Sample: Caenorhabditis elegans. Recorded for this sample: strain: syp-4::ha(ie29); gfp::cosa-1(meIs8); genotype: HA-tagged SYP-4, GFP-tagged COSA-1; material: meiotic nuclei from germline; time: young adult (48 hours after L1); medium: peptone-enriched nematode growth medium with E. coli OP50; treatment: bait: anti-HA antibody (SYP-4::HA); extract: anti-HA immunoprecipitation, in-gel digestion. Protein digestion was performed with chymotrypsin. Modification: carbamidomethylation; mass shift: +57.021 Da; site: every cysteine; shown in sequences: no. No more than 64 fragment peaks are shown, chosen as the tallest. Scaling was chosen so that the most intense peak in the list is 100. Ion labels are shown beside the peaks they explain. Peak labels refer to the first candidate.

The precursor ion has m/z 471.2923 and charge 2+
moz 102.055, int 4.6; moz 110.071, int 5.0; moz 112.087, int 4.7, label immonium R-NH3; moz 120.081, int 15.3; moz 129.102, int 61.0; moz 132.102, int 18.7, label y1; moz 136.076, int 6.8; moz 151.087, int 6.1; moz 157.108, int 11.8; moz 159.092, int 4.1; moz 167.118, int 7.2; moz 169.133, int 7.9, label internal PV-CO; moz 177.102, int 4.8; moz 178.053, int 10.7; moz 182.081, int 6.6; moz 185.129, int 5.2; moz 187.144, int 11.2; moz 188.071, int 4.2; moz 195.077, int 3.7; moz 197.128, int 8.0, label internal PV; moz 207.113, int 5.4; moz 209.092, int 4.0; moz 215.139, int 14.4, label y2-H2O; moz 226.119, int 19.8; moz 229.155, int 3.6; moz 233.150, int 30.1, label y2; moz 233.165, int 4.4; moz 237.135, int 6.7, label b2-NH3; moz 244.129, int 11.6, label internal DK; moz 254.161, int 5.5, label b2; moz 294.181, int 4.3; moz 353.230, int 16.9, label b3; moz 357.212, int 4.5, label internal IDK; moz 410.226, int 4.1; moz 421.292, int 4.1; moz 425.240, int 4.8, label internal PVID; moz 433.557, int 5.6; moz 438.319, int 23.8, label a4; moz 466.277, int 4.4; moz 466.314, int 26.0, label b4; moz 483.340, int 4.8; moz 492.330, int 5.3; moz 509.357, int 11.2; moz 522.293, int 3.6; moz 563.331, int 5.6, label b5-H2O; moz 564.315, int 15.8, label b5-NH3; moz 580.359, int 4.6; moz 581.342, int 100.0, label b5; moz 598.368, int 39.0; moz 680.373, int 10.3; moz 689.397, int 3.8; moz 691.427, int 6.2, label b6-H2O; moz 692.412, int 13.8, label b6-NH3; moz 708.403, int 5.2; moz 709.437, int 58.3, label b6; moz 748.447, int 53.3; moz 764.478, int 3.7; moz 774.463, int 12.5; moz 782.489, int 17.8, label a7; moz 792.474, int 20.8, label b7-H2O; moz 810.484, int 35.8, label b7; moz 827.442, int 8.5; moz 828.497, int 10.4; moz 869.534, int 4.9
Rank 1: RPVIDKTL
How sure: 0.99
Competing matches: none
Molecular formula: C42H76N12O12
Monoisotopic mass: 940.5706 Da
Mass error: -0.6 ppm
Bond coverage: 6 of 7
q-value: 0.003
Taxon: Caenorhabditis elegans
Neutral mass: 940.570 Da
Order not fixed by the main ion series: R1-P2